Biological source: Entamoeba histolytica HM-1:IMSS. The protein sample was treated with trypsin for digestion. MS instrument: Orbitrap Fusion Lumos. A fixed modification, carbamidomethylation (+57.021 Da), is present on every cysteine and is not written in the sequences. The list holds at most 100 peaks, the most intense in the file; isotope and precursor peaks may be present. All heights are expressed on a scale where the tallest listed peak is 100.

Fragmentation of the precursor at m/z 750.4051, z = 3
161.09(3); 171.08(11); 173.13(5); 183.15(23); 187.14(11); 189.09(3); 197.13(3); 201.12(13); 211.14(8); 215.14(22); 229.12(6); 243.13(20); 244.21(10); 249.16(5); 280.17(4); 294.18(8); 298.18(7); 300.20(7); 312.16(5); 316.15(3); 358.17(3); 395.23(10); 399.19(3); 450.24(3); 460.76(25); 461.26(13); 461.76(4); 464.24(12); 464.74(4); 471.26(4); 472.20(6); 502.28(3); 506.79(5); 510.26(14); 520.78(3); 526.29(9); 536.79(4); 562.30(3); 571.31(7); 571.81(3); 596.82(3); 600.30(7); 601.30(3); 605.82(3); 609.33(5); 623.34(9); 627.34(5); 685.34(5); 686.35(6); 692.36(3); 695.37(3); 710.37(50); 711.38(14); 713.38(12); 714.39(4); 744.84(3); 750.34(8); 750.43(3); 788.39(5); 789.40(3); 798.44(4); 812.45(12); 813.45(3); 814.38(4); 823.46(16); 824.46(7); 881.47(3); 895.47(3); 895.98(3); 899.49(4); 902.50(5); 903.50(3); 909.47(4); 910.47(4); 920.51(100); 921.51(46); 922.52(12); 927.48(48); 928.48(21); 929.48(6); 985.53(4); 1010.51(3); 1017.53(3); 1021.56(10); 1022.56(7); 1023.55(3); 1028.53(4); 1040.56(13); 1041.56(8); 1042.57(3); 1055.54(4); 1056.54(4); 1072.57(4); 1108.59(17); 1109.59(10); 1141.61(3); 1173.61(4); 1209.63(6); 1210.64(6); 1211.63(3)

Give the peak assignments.
161.09 is internal TS-CO, 171.08 is internal TS-H2O, 173.13 is internal IS-CO, 183.15 is internal PI-CO, 189.09 is internal TS, 201.12 is internal IS, 211.14 is internal PI, 215.14 is a2, 229.12 is internal DI, 243.13 is b2, 280.17 is internal PIS-H2O, 294.18 is y2, 298.18 is internal PIS, 316.15 is internal SID, 358.17 is internal NDK, 395.23 is y3, 460.76 is y8 2+, 461.26 is y8 2+ M+1, 461.76 is y8 2+ M+2, 464.24 is b8 2+, 464.74 is b8 2+ M+1, 471.26 is internal NDKI, 472.20 is b4, 502.28 is y9-H2O 2+, 510.26 is y4, 520.78 is b9 2+, 526.29 is internal PISID, 562.30 is b10-H2O 2+, 571.31 is b10 2+, 571.81 is b10 2+ M+1, 600.30 is b5, 601.30 is b5 M+1, 605.82 is b11-H2O 2+, 623.34 is y5, 627.34 is internal PISIDT, 692.36 is y6-H2O, 695.37 is b6-H2O, 710.37 is y6, 711.38 is y6 M+1, 713.38 is b6, 714.39 is b6 M+1, 812.45 is b7, 813.45 is b7 M+1, 823.46 is y7, 824.46 is y7 M+1, 899.49 is a8, 902.50 is y8-H2O, 903.50 is y8-H2O M+1, 909.47 is b8-H2O, 910.47 is b8-H2O M+1, 920.51 is y8, 921.51 is y8 M+1, 922.52 is y8 M+2, 927.48 is b8, 928.48 is b8 M+1, 929.48 is b8 M+2, 1021.56 is y9, 1022.56 is y9 M+1, 1040.56 is b9, 1041.56 is b9 M+1, 1042.57 is b9 M+2, 1108.59 is y10, 1109.59 is y10 M+1, 1141.61 is b10, 1209.63 is y11, 1210.64 is y11 M+1, 1211.63 is y11 M+2

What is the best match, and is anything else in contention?
IENDKIVDITSTPISIDTFK, high

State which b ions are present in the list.
b2, b4, b5, b6, b7, b8, b9 and b10.

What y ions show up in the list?
y2, y3, y4, y5, y6, y7, y8, y9, y10 and y11.